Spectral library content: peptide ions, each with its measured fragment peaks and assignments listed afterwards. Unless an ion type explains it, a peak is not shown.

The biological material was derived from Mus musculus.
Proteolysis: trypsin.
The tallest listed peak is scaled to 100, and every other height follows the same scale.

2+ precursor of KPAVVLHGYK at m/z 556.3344
[110.071,57] (imm(H))
[129.102,100] (y1-H2O)
[130.086,38] (y1-NH3)
[136.076,29] (imm(Y))
[147.113,61] (y1)
[310.174,24] (y2)
[492.289,31] (y9++)
[504.256,20] (y4)
[617.349,15] (y5)
[716.406,20] (y6)
[815.473,20] (y7)
[886.513,34] (y8)
[983.567,58] (y9)
Assignment confidence: almost certain

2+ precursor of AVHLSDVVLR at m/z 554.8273
[110.072,96] (imm(H))
[143.118,27] (a2)
[175.119,40] (y1)
[223.155,27] (HL-CO internal)
[251.150,33] (HL internal)
[288.203,28] (y2)
[290.160,21] (b3-H2O)
[308.171,61] (b3)
[460.770,12] (y8-H2O++)
[469.775,86] (y8++)
[486.340,26] (y4)
[601.366,11] (y5)
[688.398,100] (y6)
[801.482,93] (y7)
[938.542,24] (y8)
Assignment confidence: almost certain